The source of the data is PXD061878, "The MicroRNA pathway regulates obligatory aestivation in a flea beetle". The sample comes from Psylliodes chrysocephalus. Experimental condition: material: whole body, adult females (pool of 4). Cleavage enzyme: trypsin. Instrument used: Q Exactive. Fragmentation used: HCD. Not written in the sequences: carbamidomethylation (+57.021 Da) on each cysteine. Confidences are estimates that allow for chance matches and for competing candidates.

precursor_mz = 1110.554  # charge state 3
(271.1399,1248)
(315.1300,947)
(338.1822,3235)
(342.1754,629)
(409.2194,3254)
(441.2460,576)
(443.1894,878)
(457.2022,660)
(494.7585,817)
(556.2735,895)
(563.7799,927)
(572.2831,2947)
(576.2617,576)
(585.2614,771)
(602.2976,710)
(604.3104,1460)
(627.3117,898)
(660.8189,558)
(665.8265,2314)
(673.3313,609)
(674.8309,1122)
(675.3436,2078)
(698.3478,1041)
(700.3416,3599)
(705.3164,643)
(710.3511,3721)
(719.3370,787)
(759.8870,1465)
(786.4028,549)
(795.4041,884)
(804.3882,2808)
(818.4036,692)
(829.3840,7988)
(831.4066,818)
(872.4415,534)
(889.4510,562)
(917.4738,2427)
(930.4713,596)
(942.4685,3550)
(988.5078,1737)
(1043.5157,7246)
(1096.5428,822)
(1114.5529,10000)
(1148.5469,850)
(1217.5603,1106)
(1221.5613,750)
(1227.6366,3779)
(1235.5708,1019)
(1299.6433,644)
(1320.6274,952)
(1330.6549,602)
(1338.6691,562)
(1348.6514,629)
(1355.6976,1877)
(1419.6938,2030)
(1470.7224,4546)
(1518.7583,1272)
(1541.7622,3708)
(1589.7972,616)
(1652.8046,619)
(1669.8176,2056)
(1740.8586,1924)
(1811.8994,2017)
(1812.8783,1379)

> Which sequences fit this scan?
VVYGGGAAEIACSLAVAAQADQLATLEQYAYR (confidence 99%)

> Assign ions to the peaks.
271.14 internal AAQ, 315.13 internal QAD, 338.18 y2, 342.18 internal AAQA, 409.22 y3, 443.19 internal QADQ, 572.28 y4, 604.31 b7, 675.34 b8, 700.34 y5, 804.39 b9, 829.38 y6, 917.47 b10, 942.47 y7, 988.51 b11, 1043.52 y8, 1096.54 y9-H2O, 1114.55 y9, 1148.55 b12, 1217.56 b13-H2O, 1227.64 y10, 1235.57 b13, 1330.65 b14-H2O, 1338.67 y11-NH3, 1348.65 b14, 1355.70 y11, 1419.69 b15, 1470.72 y12, 1518.76 b16, 1541.76 y13, 1589.80 b17, 1652.80 y14-NH3, 1669.82 y14, 1740.86 y15, 1811.90 y16

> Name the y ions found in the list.
y2, y3, y4, y5, y6, y7, y8, y9, y10, y11, y12, y13, y14, y15 and y16.

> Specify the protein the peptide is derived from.
T-complex protein 1 subunit epsilon (PSYICH_LOCUS14974, A0A9P0GH00), residues 419 to 450.

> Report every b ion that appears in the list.
b7, b8, b9, b10, b11, b12, b13, b14, b15, b16 and b17.